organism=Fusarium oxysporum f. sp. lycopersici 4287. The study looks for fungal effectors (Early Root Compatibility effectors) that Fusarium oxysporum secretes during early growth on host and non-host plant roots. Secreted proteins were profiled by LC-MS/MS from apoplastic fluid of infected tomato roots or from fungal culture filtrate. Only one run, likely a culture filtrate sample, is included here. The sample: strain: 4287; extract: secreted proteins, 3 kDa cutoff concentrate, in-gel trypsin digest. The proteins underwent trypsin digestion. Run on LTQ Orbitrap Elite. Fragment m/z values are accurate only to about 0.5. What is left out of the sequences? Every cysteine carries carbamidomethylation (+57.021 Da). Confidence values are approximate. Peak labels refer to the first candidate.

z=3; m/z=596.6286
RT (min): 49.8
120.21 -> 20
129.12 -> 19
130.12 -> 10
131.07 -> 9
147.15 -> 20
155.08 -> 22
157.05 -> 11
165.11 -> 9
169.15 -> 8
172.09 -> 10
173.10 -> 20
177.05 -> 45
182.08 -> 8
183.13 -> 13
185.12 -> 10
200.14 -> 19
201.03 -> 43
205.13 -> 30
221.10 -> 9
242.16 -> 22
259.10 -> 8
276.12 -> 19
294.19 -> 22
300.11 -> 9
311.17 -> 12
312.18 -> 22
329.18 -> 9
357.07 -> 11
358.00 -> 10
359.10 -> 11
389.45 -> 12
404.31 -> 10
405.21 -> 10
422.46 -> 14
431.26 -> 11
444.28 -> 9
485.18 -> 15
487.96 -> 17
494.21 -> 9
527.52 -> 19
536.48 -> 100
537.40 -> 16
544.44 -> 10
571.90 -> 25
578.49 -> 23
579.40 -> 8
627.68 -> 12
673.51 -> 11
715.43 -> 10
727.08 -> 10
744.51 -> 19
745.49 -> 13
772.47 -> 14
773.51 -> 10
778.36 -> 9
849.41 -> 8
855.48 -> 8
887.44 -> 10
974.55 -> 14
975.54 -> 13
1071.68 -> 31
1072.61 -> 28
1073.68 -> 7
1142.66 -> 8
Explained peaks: 147.15: y1 +K | 294.19: y2 +F | 578.49: y5 +GVQ | 715.43: y6 +H | 772.47: y7 +G | 887.44: y8 +D | 444.28: y8++ | 974.55: y9 +S | 487.96: y9++ | 1071.68: y10 +P | 536.48: y10++ | 1142.66: y11 +A | 571.90: y11++ | 205.13: b2 +GF | 129.12: y1-H2O | 404.31: y3-H2O | 177.05: a2 | 120.21: F immonium | 579.40: y5 iso1
Putative peptide: GFIQAEAPSDGHGVQFK
How sure: confident, 99%
Modifications: none | Formula: C80H118N22O25 | Monoisotopic mass: 1786.8638 Da | Mass error: +0.1 ppm | Bond coverage: 10 of 16 | Protein: superoxide dismutase (FOXG_00474, A0A0J9U6E7) | Position in protein: 60-76 | Neutral mass: 1786.864 Da | Residues the ladder does not order: G1-F2, I3-E6, G13-Q15